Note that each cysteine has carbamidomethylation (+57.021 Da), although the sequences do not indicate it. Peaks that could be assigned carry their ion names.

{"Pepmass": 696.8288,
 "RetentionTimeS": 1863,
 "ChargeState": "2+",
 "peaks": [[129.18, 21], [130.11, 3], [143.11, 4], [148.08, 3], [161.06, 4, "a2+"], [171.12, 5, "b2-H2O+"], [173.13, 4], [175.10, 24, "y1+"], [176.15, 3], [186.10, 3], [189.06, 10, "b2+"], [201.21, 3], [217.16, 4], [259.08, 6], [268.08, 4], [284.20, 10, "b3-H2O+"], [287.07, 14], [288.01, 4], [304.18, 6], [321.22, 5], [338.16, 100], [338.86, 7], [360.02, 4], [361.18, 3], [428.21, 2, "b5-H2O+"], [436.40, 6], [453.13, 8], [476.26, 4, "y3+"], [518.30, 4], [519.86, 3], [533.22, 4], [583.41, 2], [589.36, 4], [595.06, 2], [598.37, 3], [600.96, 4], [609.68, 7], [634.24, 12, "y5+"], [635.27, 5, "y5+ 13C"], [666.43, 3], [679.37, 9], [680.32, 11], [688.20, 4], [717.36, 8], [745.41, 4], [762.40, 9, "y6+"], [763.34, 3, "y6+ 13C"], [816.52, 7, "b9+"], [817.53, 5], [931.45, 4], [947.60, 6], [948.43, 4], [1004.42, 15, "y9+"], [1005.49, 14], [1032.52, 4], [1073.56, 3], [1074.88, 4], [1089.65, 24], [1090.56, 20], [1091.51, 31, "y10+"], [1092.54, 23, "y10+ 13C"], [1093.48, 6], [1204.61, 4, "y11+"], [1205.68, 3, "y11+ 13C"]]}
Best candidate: STLSGGQQGTWDR
Match confidence: almost certain
Chemical formula: C57H89N19O22
Theoretical neutral mass: 1391.6430 Da
Cleavages seen: 8 of 12
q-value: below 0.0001
Protein: tRNA (guanine-N(7)-)-methyltransferase (trmB, I7G1F8)
Location: 44-56
Protein's organism: Mycolicibacterium smegmatis
Observed mass: 1391.643 Da

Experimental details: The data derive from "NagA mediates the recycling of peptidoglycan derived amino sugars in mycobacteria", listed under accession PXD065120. The sample was obtained from Mycolicibacterium smegmatis. Cells grown in 7H9 to OD600 0.8, lysed by lysozyme, bead-beating and sonication; proteins run briefly on SDS-PAGE, in-gel trypsin digestion; nanoLC on Orbitrap Fusion, HCD, label-free. Sample details: material: whole cells; medium: Middlebrook 7H9; time: mid-exponential phase (OD600 0.8); genotype: wild type. The protease used was trypsin. Data acquired on Orbitrap Fusion. Fragment masses are of low resolution, good to about 0.5 m/z.